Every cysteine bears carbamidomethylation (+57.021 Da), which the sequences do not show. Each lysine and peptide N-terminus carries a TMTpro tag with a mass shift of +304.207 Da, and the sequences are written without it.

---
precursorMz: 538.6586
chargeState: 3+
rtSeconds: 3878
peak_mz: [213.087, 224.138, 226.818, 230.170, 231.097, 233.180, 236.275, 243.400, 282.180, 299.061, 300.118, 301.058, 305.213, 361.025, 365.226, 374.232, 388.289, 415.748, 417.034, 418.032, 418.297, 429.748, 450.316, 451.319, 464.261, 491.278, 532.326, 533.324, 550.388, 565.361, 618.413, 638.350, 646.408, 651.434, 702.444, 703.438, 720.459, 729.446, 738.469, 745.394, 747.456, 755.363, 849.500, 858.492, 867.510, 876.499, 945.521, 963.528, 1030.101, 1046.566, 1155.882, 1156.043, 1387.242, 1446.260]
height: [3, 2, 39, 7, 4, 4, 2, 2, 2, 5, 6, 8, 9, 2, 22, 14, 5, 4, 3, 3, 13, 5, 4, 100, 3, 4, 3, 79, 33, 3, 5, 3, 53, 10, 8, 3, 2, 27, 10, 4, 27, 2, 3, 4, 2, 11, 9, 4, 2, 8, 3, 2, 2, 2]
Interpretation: LDITESTVK
Est. probability: 99%
Elemental formula: C59[13C]14H126N12[15N]4O23; Calculated mass: 1612.9533 Da; Error: +0.4 ppm; Intensity explained: 69%; Order not fixed by the main ion series: none
Labelled peaks: 213.087 internal TE-H2O | 231.097 internal TE | 305.213 tag ion | 418.297 b1 | 451.319 y1 | 533.324 b2 | 550.388 y2 | 618.413 a3 | 646.408 b3 | 651.434 y3 | 720.459 y4-H2O | 729.446 b4-H2O | 738.469 y4 | 747.456 b4 | 849.500 y5-H2O | 858.492 b5-H2O | 867.510 y5 | 876.499 b5 | 945.521 b6-H2O | 963.528 b6 | 1046.566 b7-H2O

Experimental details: Enzyme: trypsin. Note that the instrument was Orbitrap Fusion Lumos.